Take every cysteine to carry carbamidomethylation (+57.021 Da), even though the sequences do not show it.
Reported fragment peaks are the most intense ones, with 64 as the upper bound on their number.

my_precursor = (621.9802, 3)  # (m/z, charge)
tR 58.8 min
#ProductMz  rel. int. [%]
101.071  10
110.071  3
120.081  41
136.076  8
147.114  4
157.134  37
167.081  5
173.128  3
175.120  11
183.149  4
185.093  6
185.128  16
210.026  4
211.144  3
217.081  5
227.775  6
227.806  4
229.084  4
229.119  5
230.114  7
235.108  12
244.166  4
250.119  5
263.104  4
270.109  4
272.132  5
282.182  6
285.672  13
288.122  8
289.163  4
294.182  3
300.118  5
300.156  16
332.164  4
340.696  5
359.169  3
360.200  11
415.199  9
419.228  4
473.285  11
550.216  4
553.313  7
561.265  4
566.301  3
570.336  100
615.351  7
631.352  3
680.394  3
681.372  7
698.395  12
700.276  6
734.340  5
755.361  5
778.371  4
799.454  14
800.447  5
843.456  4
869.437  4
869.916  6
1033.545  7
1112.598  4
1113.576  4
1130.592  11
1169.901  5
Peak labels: {"y5": 570.336, "imm F": 120.081, "a2": 157.134, "b2": 185.128, "b3": 300.156, "y5(2+)": 285.672, "y6": 698.395, "FS internal": 235.108, "y10": 1130.592, "y1": 175.120, "y3": 360.200, "y4": 473.285, "imm Q": 101.071, "SEA internal": 288.122, "y6-17": 681.372, "y5-17": 553.313, "TQ internal": 230.114, "y9": 1033.545, "PLA internal": 282.182, "PS internal": 185.093, "b7": 734.340, "SE internal": 217.081, "PS-18 internal": 167.081, "y2-17": 272.132, "LD internal": 229.119, "PSFTQ internal": 561.265, "DF internal": 263.104, "y2": 289.163, "PL-28 internal": 183.149, "SEA-18 internal": 270.109, "y10-17": 1113.576, "y10-18": 1112.598, "PL internal": 211.144}
Peptide: ALDFSEAPSFTQPLANR, 0.99
Molecular formula: C83H126N22O27 | Error: +1.3 ppm | Share of listed intensity explained: 73% | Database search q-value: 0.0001 | From protein: Myosin-binding protein C, cardiac-type (Mybpc3, O70468) | Residues: 1170-1186 | Protein's organism: Mus musculus

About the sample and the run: The sample was obtained from Mus musculus. Recorded for this sample: strain: PWK/PhJ; material: heart. Digestion enzyme: trypsin. Fragment spectra were generated by HCD and measured on Orbitrap Exploris 480.